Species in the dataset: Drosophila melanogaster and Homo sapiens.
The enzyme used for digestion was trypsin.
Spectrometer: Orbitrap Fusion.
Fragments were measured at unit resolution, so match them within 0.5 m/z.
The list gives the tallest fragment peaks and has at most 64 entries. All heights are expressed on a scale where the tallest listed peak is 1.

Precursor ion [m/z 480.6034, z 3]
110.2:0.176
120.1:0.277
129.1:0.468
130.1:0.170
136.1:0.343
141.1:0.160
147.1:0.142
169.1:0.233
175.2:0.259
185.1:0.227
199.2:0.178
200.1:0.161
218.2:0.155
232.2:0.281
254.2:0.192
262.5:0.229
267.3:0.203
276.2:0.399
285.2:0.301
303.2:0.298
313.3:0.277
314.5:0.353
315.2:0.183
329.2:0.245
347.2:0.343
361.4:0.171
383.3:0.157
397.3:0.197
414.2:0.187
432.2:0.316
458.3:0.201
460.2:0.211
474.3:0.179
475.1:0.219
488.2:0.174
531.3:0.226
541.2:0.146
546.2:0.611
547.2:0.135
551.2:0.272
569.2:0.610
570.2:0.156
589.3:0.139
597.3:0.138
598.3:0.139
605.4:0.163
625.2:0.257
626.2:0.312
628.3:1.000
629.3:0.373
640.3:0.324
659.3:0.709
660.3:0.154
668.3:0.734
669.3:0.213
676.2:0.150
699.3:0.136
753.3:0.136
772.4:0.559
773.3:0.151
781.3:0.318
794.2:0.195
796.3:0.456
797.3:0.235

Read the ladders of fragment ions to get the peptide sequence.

At charge 3+, a precursor m/z of 480.6034 gives a neutral mass of 1438.788 Da.

y ions read from the C-terminal end; the starting point is water plus a proton (19.018):
y1 147.1: +128.1 = K/Q
y2 218.2: +71.1 = A
y3 347.2: +129.0 = E
y4 475.1: +127.9 = K/Q
y5 546.2: +71.1 = A
y6 659.3: +113.1 = L/I
y7 772.4: +113.1 = L/I
The whole peptide (MH+) lies 667.4 above the last y ion, matching an unresolved gap

b series, read from the N-terminus, beginning at a proton (1.007):
b2 254.2: +253.2 = perhaps P + R (order unknown)
b? 569.2: +315.0 = perhaps E + W (order unknown)
b? 668.3: +99.1 = V
b? 781.3: +113.0 = L/I

So far the sequence reads (253.2 Da)(315.0 Da)VLLA(K/Q)EA(K/Q), with masses in place of the unread parts. I and L are not distinguished.

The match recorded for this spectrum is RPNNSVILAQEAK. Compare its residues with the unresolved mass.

RP accounts for the 253.2 gap (calc. 253.154).
NNS accounts for the 315.0 gap (calc. 315.118).
Total: 1438.789 Da calculated, 1438.788 Da from the precursor.

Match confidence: high
Annotation:
129.1  a1 or y1-H2O
147.1  y1
218.2  y2
254.2  b2
285.2  b5^2
347.2  y3
475.1  y4
541.2  a5
546.2  y5
551.2  b5-H2O
569.2  b5
570.2  b5 iso1
659.3  y6
660.3  y6 iso1
668.3  b6
669.3  b6 iso1
772.4  y7
773.3  y7 iso1
781.3  b7